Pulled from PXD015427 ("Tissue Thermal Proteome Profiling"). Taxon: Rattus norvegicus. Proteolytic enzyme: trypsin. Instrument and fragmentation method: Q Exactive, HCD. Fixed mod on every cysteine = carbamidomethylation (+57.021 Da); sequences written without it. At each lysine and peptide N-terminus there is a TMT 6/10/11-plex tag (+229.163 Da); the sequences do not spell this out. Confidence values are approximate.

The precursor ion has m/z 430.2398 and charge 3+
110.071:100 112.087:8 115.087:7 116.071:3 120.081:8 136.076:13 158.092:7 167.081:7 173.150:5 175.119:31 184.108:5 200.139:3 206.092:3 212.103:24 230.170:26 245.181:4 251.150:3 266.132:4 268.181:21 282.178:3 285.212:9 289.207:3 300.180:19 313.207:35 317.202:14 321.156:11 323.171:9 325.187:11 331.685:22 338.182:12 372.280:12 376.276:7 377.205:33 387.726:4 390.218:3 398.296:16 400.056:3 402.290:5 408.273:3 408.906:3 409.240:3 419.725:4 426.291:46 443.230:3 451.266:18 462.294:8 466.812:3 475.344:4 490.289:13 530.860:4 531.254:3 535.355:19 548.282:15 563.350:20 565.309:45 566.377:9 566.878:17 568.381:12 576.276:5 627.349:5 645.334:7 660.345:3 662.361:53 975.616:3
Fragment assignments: 175.12 -> y1 | 338.18 -> y2 | 451.27 -> y3 | 565.31 -> y4 | 662.36 -> y5 | 331.69 -> y5^2 | 377.21 -> b1 | 490.29 -> b2 | 627.35 -> b3 | 419.73 -> b5^2 | 158.09 -> y1-NH3 | 321.16 -> y2-NH3 | 548.28 -> y4-NH3 | 645.33 -> y5-NH3 | 323.17 -> y5-NH3^2 | 426.29 -> b2-CH4SO | 563.35 -> b3-CH4SO | 462.29 -> a2 | 408.91 -> parent-CH4SO^3 | 184.11 -> int(PN-CO) | 212.10 -> int(PN) | 251.15 -> int(IH) | 325.19 -> int(PNL) | 110.07 -> Imm-H | 112.09 -> Imm-R-NH3 | 136.08 -> Imm-Y | 230.17 -> intact tag | 409.24 -> parent-CH4SO^3 13C
Top candidate: M[+15.9949]IHPNLYR
Confidence: 0.99
Modifications: oxidation on M1 | Chemical formula: C55[13C]4H94N15[15N]O14S | Error: +1.2 ppm | Share of listed intensity explained: 66% | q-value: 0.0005 | Protein: SEC24 homolog B, COPII coat complex component (Sec24b, A0ABK0LR69) | Location: 1132-1139 | Taxon: Rattus norvegicus | Observed mass: 1287.698 Da